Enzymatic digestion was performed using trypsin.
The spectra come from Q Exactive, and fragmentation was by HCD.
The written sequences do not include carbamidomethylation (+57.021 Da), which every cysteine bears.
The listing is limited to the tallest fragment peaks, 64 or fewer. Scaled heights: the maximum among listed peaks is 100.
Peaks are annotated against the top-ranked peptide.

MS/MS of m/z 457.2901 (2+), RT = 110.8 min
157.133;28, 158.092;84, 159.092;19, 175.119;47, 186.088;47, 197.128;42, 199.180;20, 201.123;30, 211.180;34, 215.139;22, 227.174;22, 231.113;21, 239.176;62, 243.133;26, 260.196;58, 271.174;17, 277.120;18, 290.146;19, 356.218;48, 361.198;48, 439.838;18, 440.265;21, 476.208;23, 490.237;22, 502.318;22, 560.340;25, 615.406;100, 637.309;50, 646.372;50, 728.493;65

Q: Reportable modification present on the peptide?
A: No, there is none to report.

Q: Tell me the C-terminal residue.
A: Lysine, written K.

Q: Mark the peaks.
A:
158.092: a2
186.088: b2
260.196: y2
271.174: a3
356.218: ILE internal
502.318: y4
615.406: y5
728.493: y6

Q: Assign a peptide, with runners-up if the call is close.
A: NAILELIK 99%

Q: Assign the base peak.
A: mz=615.406; ion=y5; description=the last 5 residues (LELIK), charge 1+

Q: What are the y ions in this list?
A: y2, y4, y5 and y6.

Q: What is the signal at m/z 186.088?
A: At m/z 186.088: b2, corresponding to the first 2 residues (NA), charge 1+.